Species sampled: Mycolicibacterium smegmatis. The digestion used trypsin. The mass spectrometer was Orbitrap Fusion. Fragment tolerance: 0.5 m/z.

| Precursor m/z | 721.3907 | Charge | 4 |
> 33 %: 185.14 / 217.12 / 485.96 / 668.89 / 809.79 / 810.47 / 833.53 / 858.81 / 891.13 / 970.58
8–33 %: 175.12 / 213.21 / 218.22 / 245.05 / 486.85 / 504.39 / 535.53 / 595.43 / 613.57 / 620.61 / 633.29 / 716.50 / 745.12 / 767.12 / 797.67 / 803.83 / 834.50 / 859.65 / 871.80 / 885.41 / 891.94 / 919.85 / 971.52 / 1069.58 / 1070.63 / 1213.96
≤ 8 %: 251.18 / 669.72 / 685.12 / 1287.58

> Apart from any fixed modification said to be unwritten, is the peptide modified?
None to report.

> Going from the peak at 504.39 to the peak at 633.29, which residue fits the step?
For a gap of 128.90, the match is glutamate (E), with residue mass 129.04.

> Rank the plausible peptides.
LVPFGAFVRVEEGIEGLVHISELSER [confident, 99%]

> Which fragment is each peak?
175.12 = y1, 185.14 = a2, 213.21 = b2, 485.96 = y8^2+, 504.39 = y4, 535.53 = y9^2+, 620.61 = y11^2+, 633.29 = y5, 767.12 = y20^3+, 809.79 = y22^3+, 833.53 = y7, 858.81 = y23^3+, 891.13 = y24^3+, 970.58 = y8, 971.52 = y8 iso1, 1069.58 = y9, 1070.63 = y9 iso1, 1213.96 = y22^2+, 1287.58 = y23^2+

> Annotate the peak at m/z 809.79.
The signal at m/z 809.79 corresponds to y22^3+, namely the last 22 residues (GAFVRVEEGIEGLVHISELSER), charge 3+.

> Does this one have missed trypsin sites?
Uncut after R9; total 1.

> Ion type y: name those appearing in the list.
y1, y4, y5, y7, y8, y9, y11, y20, y22, y23 and y24.